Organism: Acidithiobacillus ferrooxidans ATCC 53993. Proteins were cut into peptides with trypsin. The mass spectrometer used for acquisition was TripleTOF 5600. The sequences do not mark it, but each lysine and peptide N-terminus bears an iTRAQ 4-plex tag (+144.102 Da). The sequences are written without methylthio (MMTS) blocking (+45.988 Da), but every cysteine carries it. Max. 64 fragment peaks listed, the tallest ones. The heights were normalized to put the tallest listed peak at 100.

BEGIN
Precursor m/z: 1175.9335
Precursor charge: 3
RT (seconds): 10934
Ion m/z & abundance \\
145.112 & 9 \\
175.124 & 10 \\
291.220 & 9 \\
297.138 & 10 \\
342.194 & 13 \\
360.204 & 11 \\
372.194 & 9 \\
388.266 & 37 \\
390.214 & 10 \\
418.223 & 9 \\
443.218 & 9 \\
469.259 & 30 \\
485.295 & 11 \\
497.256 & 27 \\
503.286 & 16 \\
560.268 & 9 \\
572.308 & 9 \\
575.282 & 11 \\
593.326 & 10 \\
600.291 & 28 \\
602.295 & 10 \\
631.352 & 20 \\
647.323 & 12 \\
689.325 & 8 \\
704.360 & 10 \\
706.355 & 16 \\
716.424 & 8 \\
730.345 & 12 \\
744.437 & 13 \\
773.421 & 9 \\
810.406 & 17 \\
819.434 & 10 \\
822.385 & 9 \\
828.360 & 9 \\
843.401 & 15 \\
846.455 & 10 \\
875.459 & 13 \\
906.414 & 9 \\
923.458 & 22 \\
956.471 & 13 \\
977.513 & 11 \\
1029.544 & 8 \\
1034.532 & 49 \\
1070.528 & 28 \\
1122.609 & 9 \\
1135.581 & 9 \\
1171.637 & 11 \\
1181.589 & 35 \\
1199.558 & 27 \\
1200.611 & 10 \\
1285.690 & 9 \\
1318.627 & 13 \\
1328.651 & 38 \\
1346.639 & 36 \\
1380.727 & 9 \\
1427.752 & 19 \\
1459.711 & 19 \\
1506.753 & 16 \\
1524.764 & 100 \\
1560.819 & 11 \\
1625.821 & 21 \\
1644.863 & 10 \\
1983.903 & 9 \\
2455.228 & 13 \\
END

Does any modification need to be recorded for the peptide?
Nope.

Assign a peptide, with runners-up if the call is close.
GASHPFSLEEFLQGQQTPVFFGSAINNFGVR - 0.99

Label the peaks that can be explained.
mz,ion
342.194,b(3)-H2O
360.204,b(3)
469.259,a(4)
497.256,b(4)
575.282,y(5)-NH3
600.291,b(10)++
689.325,y(6)-NH3
706.355,y(6)
810.406,b(7)-H2O
819.434,y(7)
923.458,b(8)-H2O
977.513,y(9)
1034.532,y(10)
1070.528,b(9)
1181.589,y(11)
1199.558,b(10)
1318.627,b(23)++
1328.651,y(12)
1346.639,b(11)
1427.752,y(13)
1459.711,b(12)
1506.753,y(27)-NH3++
1524.764,b(27)++
1625.821,y(15)